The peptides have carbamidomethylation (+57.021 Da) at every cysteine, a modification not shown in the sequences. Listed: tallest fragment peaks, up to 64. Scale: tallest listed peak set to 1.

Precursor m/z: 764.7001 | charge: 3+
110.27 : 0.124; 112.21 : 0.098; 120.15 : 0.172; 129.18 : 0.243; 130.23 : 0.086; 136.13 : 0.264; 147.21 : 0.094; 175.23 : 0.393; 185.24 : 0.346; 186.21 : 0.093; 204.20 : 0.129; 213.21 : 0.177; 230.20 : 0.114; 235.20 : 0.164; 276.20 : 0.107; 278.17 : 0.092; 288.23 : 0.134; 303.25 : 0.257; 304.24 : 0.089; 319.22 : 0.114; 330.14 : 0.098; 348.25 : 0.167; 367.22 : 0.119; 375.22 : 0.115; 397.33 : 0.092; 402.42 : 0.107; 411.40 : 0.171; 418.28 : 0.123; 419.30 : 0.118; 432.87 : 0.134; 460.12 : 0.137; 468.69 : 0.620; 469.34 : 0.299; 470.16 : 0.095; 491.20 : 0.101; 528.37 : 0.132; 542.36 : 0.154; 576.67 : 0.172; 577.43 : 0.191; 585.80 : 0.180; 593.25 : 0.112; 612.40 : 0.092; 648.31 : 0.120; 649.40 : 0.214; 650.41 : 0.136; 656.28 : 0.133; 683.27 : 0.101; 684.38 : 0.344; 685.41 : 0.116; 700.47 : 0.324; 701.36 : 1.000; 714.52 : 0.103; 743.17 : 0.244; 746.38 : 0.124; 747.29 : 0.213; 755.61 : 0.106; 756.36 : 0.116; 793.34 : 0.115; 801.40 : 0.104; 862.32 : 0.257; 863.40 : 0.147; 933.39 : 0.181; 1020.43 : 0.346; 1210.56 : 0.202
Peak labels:
147.21  y1 +K
348.25  y5(2+)
684.38  b6
411.40  b7(2+) +H
468.69  b8(2+) +D
542.36  b9(2+) +F
585.80  b10(2+) +S
714.52  b13(2+) +AGE
743.17  b14(2+) +G
276.20  y2-H2O
612.40  b11-H2O(2+)
528.37  a5
129.18  a1 or y1-H2O
110.27  imm(H)
120.15  imm(F)
136.13  imm(Y)
685.41  b6+i
Best candidate: RQTLGQHDFSAGEGLYTHM[+15.9949]K
Match confidence: 99%
Calculated mass: 2291.0753 Da; Error: +1.4 ppm; Cleavages seen: 9 of 19; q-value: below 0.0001; Protein: Aspartate--ammonia ligase (asnA, P63624); Location: 78-97; Species: Escherichia coli; Observed mass: 2291.078 Da

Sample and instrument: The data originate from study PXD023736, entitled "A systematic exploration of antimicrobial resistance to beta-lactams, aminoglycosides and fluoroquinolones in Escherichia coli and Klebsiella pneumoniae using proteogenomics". The material is from Escherichia coli. Sample details: material: cell pellet; medium: Mueller-Hinton II broth; time: overnight culture. The digestion used trypsin. The peptide ions were fragmented by HCD; the mass spectrometer was Orbitrap Fusion Lumos. The fragment scans are low resolution (about ±0.5 m/z).